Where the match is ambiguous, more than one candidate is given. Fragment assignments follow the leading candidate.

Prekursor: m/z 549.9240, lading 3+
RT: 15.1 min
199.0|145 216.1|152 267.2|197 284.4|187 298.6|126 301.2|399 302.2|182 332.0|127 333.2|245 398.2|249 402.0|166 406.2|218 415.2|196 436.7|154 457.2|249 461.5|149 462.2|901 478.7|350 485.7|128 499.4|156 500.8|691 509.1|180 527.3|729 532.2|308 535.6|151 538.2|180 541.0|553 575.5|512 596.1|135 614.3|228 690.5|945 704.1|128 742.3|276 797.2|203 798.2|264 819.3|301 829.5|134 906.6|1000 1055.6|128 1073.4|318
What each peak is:
mz,ion
333.2,y3 +ASR
462.2,y4 +E
575.5,y5 +I
690.5,y6 +D
819.3,y7 +E
906.6,y8 +S
398.2,b4
527.3,b5 +E
614.3,b6 +S
742.3,b7 +Q
829.5,b8 +S
415.2,b8++
1073.4,b10 +ED
406.2,b8-H2O++
216.1,a2
Putative IDs: {"RSPGESQSEDIEASR": "near certain, 99%"}
From protein: Ubiquitin-protein ligase E3A (Ube3a, O08759); Position in protein: 7-21; Taxon: Mus musculus; Order not fixed by the main ion series: R1-G4, A13-R15

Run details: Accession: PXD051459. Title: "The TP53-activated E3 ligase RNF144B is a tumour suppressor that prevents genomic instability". organism=Mus musculus. Enzymatic digestion was performed using trypsin. Spectra were acquired by HCD fragmentation; the instrument was Orbitrap Eclipse. Expect fragment mass errors of up to 0.5 m/z.